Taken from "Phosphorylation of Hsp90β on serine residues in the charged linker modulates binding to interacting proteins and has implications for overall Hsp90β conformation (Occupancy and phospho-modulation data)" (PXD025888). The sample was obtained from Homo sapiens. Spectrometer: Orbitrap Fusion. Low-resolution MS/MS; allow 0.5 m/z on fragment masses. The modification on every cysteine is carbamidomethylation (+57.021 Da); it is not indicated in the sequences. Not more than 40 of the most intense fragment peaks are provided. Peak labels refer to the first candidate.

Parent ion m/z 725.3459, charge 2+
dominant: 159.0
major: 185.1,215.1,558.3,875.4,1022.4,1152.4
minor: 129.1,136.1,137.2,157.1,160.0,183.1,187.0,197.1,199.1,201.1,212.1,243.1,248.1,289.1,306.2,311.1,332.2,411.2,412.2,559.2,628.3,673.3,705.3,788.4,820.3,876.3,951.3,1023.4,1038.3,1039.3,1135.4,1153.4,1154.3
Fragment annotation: 332.2 = y2; 705.3 = y5; 820.3 = y6; 951.3 = y7; 1038.3 = y8; 1152.4 = y9; 412.2 = b4; 1135.4 = y9-NH3; 157.1 = a2; 185.1 = y1 or b2; 1039.3 = y8 isotope; 1153.4 = y9 isotope
Leading candidate: ALINSMDQNMFR[Label:13C(6)15N(4)]
ID confidence: 0.99
Modifications: a heavy SILAC label on R12; Monoisotopic mass: 1448.6780 Da; Intensity explained: 31%; Bonds covered: 6 of 11; Neutral mass: 1448.677 Da